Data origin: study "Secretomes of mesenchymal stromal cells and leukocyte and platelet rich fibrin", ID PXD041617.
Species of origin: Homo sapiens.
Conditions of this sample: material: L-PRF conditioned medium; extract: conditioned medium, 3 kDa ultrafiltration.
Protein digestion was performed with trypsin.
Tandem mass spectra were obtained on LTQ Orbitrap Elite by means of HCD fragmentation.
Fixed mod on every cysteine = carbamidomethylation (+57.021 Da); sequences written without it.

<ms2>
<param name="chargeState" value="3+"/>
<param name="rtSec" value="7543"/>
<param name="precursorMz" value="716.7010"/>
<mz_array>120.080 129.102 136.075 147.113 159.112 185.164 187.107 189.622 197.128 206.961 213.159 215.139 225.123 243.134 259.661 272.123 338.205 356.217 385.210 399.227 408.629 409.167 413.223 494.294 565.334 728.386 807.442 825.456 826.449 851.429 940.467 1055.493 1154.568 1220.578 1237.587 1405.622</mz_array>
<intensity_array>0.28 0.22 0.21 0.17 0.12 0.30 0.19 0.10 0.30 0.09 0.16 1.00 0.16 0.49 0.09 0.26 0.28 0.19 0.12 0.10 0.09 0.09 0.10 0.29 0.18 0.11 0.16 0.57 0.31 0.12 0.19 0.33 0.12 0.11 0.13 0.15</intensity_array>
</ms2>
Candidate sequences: not identified
Measured neutral mass: 2147.081 Da